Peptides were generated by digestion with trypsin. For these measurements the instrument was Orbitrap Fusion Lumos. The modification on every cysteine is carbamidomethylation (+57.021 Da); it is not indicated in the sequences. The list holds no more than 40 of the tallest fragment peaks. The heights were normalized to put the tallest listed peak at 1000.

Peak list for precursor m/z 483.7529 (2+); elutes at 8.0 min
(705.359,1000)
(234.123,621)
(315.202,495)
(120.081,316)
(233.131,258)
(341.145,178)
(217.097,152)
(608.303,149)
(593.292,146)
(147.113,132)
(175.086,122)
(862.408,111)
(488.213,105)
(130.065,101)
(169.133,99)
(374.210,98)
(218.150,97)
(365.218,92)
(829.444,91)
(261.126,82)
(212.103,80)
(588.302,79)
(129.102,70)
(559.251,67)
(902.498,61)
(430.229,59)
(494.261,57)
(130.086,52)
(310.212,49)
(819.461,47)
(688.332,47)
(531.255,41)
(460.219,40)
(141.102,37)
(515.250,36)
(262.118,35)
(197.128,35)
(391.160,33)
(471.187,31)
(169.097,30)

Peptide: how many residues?
Number of residues: 8.

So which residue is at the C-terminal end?
Lysine [K].

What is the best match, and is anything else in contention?
M(+15.99)LIYDPAK - high

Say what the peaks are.
- y1-H2O, 129.102
- y1-NH3, 130.086
- y1, 147.113
- b2-CH4SO, 197.128
- y2, 218.150
- a2, 233.131
- b2, 261.126
- b3-CH4SO, 310.212
- y3, 315.202
- b3, 374.210
- y4, 430.229
- b5-CH4SO, 588.302
- y5, 593.292
- y7, 819.461

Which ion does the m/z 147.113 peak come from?
The signal at m/z 147.113 is annotated y1: the last residue (K), charge 1+.